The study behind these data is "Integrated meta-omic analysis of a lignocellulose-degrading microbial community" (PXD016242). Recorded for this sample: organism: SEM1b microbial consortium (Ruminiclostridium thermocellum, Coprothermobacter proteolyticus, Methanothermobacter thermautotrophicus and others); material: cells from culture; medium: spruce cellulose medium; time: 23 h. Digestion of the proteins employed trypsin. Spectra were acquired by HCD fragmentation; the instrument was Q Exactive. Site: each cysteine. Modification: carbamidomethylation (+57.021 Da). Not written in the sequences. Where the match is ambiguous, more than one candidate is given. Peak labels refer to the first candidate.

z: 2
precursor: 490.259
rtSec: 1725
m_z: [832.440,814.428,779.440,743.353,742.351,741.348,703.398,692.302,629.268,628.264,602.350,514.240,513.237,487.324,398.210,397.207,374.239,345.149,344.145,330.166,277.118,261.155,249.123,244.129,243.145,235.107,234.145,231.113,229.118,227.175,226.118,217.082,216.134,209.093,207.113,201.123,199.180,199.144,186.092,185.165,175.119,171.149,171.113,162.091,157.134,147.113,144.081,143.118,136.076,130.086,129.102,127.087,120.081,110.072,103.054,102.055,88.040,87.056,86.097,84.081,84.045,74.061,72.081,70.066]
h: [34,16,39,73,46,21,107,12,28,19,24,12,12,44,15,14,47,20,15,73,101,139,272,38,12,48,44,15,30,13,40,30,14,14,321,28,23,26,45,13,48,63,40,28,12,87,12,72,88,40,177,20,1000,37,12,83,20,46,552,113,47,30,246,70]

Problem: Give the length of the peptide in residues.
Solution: Residues: 8.

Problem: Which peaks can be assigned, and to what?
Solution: Imm-T 74.06; Imm-E-18 84.05; Imm-K-17 84.08; Imm-L/I 86.10; Imm-N 87.06; Imm-D 88.04; Imm-E 102.06; Imm-F 120.08; y1-18 129.10; y1-17 130.09; y1 147.11; int(LL-28) 199.18; int(DL-28) 201.12; int(TD) 217.08; int(LL) 227.18; int(DL) 229.12; y2-18 243.15; y2-17 244.13; a2 249.12; y2 261.16; b2 277.12; int(TDL) 330.17; y3 374.24; y4 487.32; y5 602.35; y6 703.40; y7-18 814.43; y7 832.44

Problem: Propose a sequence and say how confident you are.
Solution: FETDLLNK
Est. probability: 99%

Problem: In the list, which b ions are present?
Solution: b2.

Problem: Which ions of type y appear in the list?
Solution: y1, y2, y3, y4, y5, y6 and y7.

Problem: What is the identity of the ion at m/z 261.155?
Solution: The ion y2 gives the peak at m/z 261.155; it corresponds to the last 2 residues (NK), charge 1+.